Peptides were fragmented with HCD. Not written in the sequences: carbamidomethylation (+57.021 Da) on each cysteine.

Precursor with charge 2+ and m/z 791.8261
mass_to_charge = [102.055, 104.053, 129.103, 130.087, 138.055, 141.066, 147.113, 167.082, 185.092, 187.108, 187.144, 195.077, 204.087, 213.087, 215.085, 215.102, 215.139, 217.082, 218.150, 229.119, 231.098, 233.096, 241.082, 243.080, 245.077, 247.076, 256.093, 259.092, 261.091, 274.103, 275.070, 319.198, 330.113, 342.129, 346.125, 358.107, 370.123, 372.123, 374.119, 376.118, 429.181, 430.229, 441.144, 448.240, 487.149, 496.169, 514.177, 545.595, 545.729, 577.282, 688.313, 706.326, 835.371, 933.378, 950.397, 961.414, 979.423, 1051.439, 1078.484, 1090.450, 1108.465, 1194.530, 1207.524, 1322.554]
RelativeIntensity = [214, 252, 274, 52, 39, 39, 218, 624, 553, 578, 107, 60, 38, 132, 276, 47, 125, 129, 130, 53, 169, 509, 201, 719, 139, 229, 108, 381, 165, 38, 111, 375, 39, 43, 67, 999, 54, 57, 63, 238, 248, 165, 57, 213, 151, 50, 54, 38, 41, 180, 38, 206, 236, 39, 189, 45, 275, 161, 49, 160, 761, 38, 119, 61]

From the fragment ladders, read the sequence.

With a charge of 2+, the precursor at m/z 791.8261 amounts to 1581.638 Da as a neutral molecule.

Start at 19.018 (water plus a proton) and follow the y series from the C-terminus:
y1 147.113: +128.095 = K
y2 218.150: +71.037 = A
y3 319.198: +101.048 = T
y4 448.240: +129.042 = E
y5 577.282: +129.042 = E
y6 706.326: +129.044 = E
y7 835.371: +129.045 = E
y8 950.397: +115.026 = D
y9 1051.439: +101.042 = T
y10 1108.465: +57.026 = G
y11 1207.524: +99.059 = V
y12 1322.554: +115.030 = D
From the last y ion to the whole peptide (MH+): 260.09 = maybe E + M; order not shown

b fragments, read from the N-terminus, starting with one proton (1.007):
b2 261.091: +260.084 = maybe E + M; order not shown
b3 376.118: +115.027 = D

Result: {260.084}DVGTDEEEETAK, incomplete where a mass is shown.

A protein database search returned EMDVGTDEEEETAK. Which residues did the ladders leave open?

EM weighs 260.083, for the gap of 260.084.
Total: 1581.635 Da calculated, 1581.638 Da from the precursor.

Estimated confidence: near certain
Fragment annotation: 102.055 a1 | 104.053 immonium M | 129.103 y1-H2O | 130.087 y1-NH3 | 147.113 y1 | 187.108 DV-CO internal | 213.087 ET-H2O internal | 215.102 DV internal | 217.082 TD internal | 218.150 y2 | 231.098 ET internal | 233.096 a2 | 241.082 EE-H2O internal | 243.080 b2-H2O | 245.077 DE internal | 247.076 MD internal | 256.093 GTD-H2O internal | 259.092 EE internal | 261.091 b2 | 274.103 GTD internal | 319.198 y3 | 346.125 TDE internal | 358.107 b3-H2O | 374.119 DEE internal | 376.118 b3 | 430.229 y4-H2O | 448.240 y4 | 545.729 y10-H2O^2 | 577.282 y5 | 688.313 y6-H2O | 706.326 y6 | 835.371 y7 | 933.378 y8-NH3 | 950.397 y8 | 1051.439 y9 | 1090.450 y10-H2O | 1108.465 y10 | 1207.524 y11 | 1322.554 y12